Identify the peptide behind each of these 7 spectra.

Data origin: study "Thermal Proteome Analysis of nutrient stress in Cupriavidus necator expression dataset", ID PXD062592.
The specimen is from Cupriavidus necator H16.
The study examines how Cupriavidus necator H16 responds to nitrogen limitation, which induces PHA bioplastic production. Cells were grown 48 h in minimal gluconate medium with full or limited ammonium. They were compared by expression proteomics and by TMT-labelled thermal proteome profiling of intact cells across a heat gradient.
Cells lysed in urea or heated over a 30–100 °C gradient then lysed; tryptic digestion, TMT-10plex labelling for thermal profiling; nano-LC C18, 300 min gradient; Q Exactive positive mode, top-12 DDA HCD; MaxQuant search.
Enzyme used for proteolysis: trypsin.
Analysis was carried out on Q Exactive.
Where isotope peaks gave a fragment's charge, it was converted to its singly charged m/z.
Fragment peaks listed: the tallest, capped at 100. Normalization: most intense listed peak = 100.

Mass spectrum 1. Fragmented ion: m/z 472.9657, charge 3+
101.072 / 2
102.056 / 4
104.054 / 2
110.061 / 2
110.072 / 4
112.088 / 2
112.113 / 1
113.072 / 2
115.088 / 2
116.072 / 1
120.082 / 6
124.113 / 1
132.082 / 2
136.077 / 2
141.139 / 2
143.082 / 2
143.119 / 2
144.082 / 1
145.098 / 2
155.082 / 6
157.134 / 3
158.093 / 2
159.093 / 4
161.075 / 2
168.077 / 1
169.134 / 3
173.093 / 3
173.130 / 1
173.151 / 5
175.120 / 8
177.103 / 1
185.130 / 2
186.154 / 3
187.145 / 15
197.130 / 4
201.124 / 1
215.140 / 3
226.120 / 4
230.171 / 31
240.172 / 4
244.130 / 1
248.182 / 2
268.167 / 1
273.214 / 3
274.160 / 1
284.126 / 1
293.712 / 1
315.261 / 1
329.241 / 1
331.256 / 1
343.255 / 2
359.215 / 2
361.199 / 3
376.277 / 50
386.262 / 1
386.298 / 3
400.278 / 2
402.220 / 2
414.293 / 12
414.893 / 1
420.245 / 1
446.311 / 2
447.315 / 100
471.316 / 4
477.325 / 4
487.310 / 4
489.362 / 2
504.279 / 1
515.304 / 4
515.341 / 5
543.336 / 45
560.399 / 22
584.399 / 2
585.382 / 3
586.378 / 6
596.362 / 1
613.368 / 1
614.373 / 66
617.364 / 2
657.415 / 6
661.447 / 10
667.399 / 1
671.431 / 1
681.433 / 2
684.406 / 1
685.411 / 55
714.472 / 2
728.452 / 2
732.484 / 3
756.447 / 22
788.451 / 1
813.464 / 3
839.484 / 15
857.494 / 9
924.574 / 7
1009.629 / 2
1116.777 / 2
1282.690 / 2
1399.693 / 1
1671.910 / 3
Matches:
1) (tmt)-ALEAAATLAK(tmt) - 99%
Modified residues: a TMT 6/10/11-plex tag on the N-terminus and a TMT 6/10/11-plex tag on K10
From protein: Acetoin:2,6-dichlorophenolindophenol oxidoreductase subunit beta (acoB, P27746)
Position in protein: 226-235
Peaks accounted for:
- E immonium, 102.06
- internal-AA-CO, 115.09
- internal-AA, 143.08
- internal-AT-CO, 145.10
- internal-AT-H2O, 155.08
- internal-LA-CO, 157.13
- internal-AT, 173.09
- internal-LA, 185.13
- internal-TL-CO, 187.15
- internal-TL-H2O, 197.13
- internal-TL, 215.14
- internal-AAT-H2O, 226.12
- intact tag, 230.17
- internal-AAT, 244.13
- a1, 273.21
- y1, 376.28
- a2, 386.30
- b2, 414.29
- y2, 447.32
- a3, 515.34
- b3, 543.34
- y3, 560.40
- a4, 586.38
- b4-H2O, 596.36
- b4, 614.37
- a5, 657.42
- y4, 661.45
- b5-H2O, 667.40
- b5, 685.41
- y5-H2O, 714.47
- a6, 728.45
- y5, 732.48
- b6, 756.45
- b7-H2O, 839.48
- b7, 857.49

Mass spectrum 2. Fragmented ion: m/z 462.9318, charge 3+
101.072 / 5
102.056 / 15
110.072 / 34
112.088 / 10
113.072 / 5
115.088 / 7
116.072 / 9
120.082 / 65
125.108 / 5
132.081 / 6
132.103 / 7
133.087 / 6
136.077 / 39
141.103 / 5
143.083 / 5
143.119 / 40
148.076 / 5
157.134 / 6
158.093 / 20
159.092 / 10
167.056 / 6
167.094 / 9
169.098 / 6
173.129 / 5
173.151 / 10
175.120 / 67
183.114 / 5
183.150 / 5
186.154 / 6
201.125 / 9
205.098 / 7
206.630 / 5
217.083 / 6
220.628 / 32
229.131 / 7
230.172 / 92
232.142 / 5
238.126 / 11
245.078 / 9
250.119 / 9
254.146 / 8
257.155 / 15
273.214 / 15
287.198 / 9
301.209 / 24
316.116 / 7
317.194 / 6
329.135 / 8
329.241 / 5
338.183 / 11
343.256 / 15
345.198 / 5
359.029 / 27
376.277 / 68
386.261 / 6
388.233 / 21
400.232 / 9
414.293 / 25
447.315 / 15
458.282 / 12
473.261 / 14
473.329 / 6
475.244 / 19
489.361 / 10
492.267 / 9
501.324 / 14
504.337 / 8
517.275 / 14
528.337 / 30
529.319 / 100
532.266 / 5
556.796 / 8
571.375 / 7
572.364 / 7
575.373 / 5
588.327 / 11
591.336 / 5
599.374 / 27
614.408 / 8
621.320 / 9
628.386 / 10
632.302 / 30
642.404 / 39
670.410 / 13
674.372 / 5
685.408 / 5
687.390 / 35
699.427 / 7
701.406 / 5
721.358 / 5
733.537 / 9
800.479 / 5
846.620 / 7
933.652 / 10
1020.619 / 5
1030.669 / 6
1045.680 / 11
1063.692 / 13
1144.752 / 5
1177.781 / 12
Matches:
1) (tmt)-AIDLIDEAAAR - 99%
Modified residues: a TMT 6/10/11-plex tag on the N-terminus
From protein: Chaperone protein ClpB (clpB1, Q0K9H5)
Position in protein: 389-399
Peaks accounted for:
- E immonium, 102.06
- R-NH3 immonium, 112.09
- y1-NH3, 158.09
- y1, 175.12
- y2-NH3, 229.13
- intact tag, 230.17
- a1, 273.21
- b1, 301.21
- internal-DEA, 316.12
- y3, 317.19
- y4, 388.23
- b2, 414.29
- a3, 501.32
- y5, 517.28
- b3, 529.32
- a4, 614.41
- y6, 632.30
- b4, 642.40

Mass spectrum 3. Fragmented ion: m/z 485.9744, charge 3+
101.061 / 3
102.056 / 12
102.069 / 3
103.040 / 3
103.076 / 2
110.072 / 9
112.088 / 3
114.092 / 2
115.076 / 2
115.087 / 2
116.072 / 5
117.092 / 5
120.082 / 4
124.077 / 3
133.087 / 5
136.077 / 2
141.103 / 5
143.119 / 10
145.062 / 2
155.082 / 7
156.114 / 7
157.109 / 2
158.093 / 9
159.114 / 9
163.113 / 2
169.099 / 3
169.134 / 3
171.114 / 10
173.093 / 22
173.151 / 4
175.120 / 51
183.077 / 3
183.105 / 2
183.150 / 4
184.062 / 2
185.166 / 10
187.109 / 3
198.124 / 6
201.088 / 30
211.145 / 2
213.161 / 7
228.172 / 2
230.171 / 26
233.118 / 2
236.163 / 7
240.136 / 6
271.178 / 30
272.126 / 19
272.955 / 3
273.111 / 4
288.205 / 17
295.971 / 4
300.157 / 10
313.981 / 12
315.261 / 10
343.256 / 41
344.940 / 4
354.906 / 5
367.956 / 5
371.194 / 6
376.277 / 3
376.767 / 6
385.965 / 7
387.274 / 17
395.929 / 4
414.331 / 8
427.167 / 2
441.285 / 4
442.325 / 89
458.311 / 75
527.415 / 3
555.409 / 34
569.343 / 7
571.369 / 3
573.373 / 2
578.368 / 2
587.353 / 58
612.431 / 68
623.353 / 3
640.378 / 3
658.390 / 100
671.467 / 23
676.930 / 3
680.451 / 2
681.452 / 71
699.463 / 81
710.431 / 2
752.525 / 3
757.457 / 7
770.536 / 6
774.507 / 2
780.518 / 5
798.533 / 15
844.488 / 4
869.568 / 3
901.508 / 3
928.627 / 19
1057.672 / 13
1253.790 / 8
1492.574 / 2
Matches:
1) (tmt)-LVLGSVAEAVIR - 99%
Modified residues: a TMT 6/10/11-plex tag on the N-terminus
From protein: Universal stress protein (H16_A3519, Q0K5Z3)
Position in protein: 129-140
Peaks accounted for:
- E immonium, 102.06
- R-NH3 immonium, 112.09
- internal-LG-CO, 143.12
- internal-GS, 145.06
- y1-H2O, 157.11
- y1-NH3, 158.09
- internal-SV-CO, 159.11
- internal-SV-H2O, 169.10
- internal-LG, 171.11
- internal-AE-CO, 173.09
- y1, 175.12
- internal-AE-H2O, 183.08
- internal-VL-CO, 185.17
- internal-SV, 187.11
- internal-AE, 201.09
- internal-VL, 213.16
- intact tag, 230.17
- y2-NH3, 271.18
- internal-AEA, 272.13
- y2, 288.21
- internal-VAE, 300.16
- a1, 315.26
- b1, 343.26
- internal-VAEA, 371.19
- y3, 387.27
- a2, 414.33
- y4-NH3, 441.29
- b2, 442.33
- y4, 458.31
- a3, 527.42
- b3, 555.41
- y5-H2O, 569.34
- y5, 587.35
- b4, 612.43
- y6-H2O, 640.38
- y6, 658.39
- a5, 671.47
- b5-H2O, 681.45
- b5, 699.46
- y7, 757.46
- a6, 770.54
- b6-H2O, 780.52
- b6, 798.53
- y8, 844.49
- b7, 869.57
- y9, 901.51

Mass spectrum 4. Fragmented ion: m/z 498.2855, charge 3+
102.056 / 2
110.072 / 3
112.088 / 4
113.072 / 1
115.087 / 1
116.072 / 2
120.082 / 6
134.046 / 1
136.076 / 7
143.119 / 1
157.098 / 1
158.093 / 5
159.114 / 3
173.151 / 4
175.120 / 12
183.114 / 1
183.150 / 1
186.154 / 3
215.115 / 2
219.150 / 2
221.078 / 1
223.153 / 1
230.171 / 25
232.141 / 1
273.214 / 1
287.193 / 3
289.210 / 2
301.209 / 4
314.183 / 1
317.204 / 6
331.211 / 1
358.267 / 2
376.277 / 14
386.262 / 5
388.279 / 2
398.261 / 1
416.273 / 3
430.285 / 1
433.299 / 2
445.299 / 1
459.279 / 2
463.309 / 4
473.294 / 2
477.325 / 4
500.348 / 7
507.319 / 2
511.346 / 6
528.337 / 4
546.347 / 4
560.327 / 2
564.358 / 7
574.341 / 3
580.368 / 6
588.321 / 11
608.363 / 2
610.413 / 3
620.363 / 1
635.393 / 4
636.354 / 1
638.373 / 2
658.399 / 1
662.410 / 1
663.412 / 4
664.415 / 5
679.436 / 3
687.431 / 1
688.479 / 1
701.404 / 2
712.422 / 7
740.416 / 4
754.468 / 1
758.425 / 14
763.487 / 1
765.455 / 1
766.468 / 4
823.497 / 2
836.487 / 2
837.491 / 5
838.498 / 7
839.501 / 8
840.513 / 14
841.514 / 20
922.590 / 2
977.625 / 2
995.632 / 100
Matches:
1) (tmt)-APLVSGEM(ox)SK(tmt) - 90%
Modified residues: a TMT 6/10/11-plex tag on the N-terminus, oxidation on M8 and a TMT 6/10/11-plex tag on K10
From protein: ABC-type transporter, periplasmic component: HAAT family (H16_A3630, Q0K5N4)
Position in protein: 251-260
Peaks accounted for:
- E immonium, 102.06
- y2-H2O(2+), 223.15
- intact tag, 230.17
- a1, 273.21
- b1, 301.21
- y1-H2O, 358.27
- y1, 376.28
- b2, 398.26
- y2-H2O, 445.30
- y2, 463.31
- b3, 511.35
- y3-CH4SO, 546.35
- b4, 610.41
- b5-H2O, 679.44
- b6, 754.47

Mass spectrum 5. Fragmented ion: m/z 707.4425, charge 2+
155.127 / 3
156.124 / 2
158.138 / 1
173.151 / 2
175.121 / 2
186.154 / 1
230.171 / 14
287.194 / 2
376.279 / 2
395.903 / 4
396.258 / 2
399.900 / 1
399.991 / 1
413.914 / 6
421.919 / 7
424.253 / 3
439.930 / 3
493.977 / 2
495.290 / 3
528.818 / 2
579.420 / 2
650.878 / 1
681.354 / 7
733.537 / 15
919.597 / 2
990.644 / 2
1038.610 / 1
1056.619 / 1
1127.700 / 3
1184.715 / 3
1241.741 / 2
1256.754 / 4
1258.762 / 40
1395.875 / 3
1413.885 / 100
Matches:
1) (tmt)-GHAADK(tmt)K(tmt) - 99%
Modified residues: a TMT 6/10/11-plex tag on the N-terminus, a TMT 6/10/11-plex tag on K6 and a TMT 6/10/11-plex tag on K7
From protein: Small ribosomal subunit protein uS19 (rpsS, Q0K623)
Position in protein: 82-88
Peaks accounted for:
- intact tag, 230.17
- b1, 287.19
- y1, 376.28
- a2, 396.26
- b2, 424.25
- b3, 495.29
- b5, 681.35
- y2, 733.54
- y4, 919.60
- y5, 990.64
- b6, 1038.61
- y6, 1127.70
- precursor, 1413.89

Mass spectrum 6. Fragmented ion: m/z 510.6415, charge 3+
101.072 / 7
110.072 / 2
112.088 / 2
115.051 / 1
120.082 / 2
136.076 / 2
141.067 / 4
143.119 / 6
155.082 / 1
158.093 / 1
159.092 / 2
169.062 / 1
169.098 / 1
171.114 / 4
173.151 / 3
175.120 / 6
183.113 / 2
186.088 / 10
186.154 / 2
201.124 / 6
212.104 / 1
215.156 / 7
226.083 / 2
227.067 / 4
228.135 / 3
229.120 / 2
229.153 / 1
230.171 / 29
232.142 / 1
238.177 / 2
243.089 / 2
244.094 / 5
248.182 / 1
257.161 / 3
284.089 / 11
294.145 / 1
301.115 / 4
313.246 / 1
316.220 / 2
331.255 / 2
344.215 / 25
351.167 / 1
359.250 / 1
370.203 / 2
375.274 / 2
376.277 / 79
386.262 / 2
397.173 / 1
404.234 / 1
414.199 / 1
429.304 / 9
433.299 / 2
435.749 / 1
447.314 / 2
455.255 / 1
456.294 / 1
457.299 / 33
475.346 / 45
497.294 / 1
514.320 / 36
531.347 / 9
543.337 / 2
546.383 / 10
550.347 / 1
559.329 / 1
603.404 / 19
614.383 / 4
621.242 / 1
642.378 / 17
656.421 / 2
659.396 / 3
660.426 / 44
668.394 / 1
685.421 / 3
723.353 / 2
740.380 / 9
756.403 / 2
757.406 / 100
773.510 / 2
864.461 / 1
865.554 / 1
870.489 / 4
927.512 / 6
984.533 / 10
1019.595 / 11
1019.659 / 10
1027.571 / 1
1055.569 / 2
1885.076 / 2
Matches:
1) (tmt)-NIGQDLGGAVK(tmt) - 99%
Modified residues: a TMT 6/10/11-plex tag on the N-terminus and a TMT 6/10/11-plex tag on K11
From protein: Sec-independent protein translocase protein TatA (tatA, Q0K698)
Position in protein: 27-37
Peaks accounted for:
- Q immonium, 101.07
- internal-GG, 115.05
- internal-IG-CO, 143.12
- internal-GQ-CO, 158.09
- internal-IG, 171.11
- internal-GQ, 186.09
- internal-DL-CO, 201.12
- internal-LGG, 228.14
- internal-DL, 229.12
- intact tag, 230.17
- y2(2+), 238.18
- internal-QD, 244.09
- internal-GQD, 301.12
- a1, 316.22
- b1, 344.22
- y1-NH3, 359.25
- y1, 376.28
- internal-IGQD, 414.20
- a2, 429.30
- b2, 457.30
- y2, 475.35
- b3-NH3, 497.29
- b3, 514.32
- y3, 546.38
- y4, 603.40
- a4, 614.38
- b4, 642.38
- y5, 660.43
- b5-NH3, 740.38
- b5, 757.41
- y6, 773.51
- b6, 870.49
- b7, 927.51
- b8, 984.53
- a9, 1027.57
- b9, 1055.57

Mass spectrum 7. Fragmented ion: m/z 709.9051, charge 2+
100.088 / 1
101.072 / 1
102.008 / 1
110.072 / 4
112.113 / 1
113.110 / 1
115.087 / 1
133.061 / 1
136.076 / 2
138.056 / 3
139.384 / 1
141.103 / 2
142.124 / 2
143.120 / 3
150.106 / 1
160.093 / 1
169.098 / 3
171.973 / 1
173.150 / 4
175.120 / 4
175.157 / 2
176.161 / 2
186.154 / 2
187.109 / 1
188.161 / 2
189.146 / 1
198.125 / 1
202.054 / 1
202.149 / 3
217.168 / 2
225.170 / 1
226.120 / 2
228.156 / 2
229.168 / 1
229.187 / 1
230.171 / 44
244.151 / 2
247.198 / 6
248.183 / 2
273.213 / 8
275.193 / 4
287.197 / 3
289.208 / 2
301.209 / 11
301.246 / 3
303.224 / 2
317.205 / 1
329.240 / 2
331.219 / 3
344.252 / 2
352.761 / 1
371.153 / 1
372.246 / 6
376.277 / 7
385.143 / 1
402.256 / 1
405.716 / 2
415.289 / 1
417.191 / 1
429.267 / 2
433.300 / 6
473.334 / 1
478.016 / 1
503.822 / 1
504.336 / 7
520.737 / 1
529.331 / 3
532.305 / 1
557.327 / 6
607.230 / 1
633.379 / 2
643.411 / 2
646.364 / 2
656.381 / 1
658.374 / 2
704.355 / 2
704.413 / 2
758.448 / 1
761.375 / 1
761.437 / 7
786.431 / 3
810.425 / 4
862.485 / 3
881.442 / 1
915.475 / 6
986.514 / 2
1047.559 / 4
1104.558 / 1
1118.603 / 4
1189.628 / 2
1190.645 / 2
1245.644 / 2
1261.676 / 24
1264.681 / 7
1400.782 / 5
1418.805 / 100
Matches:
1) (tmt)-AAGQTGAEAGK(tmt) - 99%
Modified residues: a TMT 6/10/11-plex tag on the N-terminus and a TMT 6/10/11-plex tag on K11
From protein: Phosphoribosyl-ATP pyrophosphatase (hisE, Q0K695)
Position in protein: 66-76
Peaks accounted for:
- Q immonium, 101.07
- intact tag, 230.17
- a1, 273.21
- b1, 301.21
- a2, 344.25
- b2, 372.25
- y1, 376.28
- y2-H2O, 415.29
- b3, 429.27
- y2, 433.30
- y3, 504.34
- a4, 529.33
- b4, 557.33
- y4, 633.38
- b5, 658.37
- y5, 704.41
- y6, 761.44
- b7, 786.43
- y7, 862.49
- b8, 915.48
- b9, 986.51
- y9, 1047.56
- y10, 1118.60
- precursor, 1418.81